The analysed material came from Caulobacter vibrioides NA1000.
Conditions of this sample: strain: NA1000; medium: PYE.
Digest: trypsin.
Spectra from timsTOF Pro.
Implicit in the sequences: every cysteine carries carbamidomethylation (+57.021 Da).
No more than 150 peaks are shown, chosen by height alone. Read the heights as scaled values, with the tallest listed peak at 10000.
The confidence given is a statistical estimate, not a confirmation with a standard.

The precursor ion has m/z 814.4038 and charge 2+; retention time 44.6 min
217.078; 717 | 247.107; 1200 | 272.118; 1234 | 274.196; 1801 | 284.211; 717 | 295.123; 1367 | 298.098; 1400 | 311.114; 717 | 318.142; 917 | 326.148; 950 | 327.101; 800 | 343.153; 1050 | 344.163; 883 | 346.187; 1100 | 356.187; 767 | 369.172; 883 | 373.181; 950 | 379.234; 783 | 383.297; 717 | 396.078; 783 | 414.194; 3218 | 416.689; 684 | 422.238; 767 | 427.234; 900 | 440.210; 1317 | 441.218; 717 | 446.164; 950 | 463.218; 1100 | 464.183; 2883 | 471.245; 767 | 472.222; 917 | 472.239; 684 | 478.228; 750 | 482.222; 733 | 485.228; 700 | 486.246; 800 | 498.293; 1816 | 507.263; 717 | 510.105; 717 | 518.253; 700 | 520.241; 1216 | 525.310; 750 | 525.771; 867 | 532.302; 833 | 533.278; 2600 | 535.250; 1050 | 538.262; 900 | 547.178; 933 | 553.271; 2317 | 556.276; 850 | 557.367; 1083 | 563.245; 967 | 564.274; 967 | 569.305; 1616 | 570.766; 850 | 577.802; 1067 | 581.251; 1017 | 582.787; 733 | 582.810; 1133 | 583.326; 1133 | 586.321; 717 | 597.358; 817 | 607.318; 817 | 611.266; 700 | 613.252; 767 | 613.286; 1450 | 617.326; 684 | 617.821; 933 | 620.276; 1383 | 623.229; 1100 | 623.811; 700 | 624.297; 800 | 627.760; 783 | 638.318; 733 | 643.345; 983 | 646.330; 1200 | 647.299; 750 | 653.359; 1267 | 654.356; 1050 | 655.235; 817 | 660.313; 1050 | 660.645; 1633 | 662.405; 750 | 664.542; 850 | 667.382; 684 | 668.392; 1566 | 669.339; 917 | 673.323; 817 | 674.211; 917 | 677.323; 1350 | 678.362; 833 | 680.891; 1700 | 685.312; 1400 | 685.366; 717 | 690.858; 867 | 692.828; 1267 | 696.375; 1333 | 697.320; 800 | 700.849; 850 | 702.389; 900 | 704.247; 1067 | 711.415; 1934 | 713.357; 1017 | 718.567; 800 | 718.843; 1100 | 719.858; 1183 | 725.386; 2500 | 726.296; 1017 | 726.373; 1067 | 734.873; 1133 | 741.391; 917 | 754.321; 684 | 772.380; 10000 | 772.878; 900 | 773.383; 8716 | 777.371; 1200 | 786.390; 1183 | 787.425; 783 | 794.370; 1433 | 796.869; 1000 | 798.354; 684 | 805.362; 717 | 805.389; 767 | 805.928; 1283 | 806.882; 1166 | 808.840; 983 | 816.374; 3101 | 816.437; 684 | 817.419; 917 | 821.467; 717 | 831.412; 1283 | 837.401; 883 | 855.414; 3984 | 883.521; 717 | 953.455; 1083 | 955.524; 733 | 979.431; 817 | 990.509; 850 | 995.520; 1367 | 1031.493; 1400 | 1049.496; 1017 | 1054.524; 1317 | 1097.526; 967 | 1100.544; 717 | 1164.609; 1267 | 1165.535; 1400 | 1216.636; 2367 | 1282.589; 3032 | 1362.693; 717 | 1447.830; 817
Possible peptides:
  AEAAAAAGLEPIVCVGE: 90%
PTMs: only the fixed ones | Elemental formula: C69H114N18O25S | Monoisotopic mass: 1626.7923 Da | Precursor error: +0.4 ppm | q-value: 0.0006 | Protein match: Triosephosphate isomerase (tpiA, Q9A733) | Residues: 119-135
Assigned peaks: b10 at 855.414, b5 at 414.194, y4 at 464.183, b8 at 613.286, y10-H2O at 1054.524, b13 at 1164.609, b3 at 272.118, b9 at 726.373, b4 at 343.153, y5 at 563.245, y4-H2O at 446.164, b7-H2O at 538.262, b10-H2O at 837.401, b7 at 556.276, p-H2O++ at 805.389, b6 at 485.228